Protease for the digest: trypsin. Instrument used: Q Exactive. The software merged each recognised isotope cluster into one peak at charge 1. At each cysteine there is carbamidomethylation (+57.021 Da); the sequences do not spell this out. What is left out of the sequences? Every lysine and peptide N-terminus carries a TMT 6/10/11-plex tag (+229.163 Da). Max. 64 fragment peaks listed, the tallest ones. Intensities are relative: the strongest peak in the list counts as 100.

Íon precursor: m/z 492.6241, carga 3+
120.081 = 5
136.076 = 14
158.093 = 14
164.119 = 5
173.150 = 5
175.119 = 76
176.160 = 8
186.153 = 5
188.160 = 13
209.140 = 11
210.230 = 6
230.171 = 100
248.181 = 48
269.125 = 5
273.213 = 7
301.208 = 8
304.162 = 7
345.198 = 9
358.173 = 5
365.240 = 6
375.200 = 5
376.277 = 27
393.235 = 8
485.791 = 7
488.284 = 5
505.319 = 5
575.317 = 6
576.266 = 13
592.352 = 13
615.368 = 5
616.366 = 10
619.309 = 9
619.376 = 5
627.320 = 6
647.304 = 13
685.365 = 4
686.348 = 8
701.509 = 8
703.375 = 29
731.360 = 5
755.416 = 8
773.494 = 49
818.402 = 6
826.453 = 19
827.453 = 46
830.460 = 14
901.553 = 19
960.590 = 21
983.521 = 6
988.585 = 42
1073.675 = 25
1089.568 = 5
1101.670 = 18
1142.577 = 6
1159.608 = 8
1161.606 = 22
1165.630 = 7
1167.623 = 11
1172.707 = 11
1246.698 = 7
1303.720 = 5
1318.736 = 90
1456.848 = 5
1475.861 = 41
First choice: AKDQSLAER
Reliability: 99%
Close rivals: none close
Modified residues: only the fixed ones
Formula: C57[13C]8H112N16[15N]2O20
Monoisotopic mass: 1474.8509 Da
Error: -0.3 ppm
Share of listed intensity explained: 49%
Order not shown by the fragments: none
Fragment matches:
| m/z | ion |
|---|---|
| 175.119 | y1 |
| 304.162 | y2 |
| 375.200 | y3 |
| 488.284 | y4 |
| 575.317 | y5 |
| 703.375 | y6 |
| 818.402 | y7 |
| 301.208 | b1 |
| 773.494 | b3 |
| 901.553 | b4 |
| 988.585 | b5 |
| 1101.670 | b6 |
| 1172.707 | b7 |
| 158.093 | y1-NH3 |
| 358.173 | y3-NH3 |
| 685.365 | y6-H2O |
| 686.348 | y6-NH3 |
| 485.791 | b5-H2O++ |
| 273.213 | a1 |
| 960.590 | a5 |
| 1073.675 | a6 |
| 1475.861 | precursor |
| 230.171 | intact tag |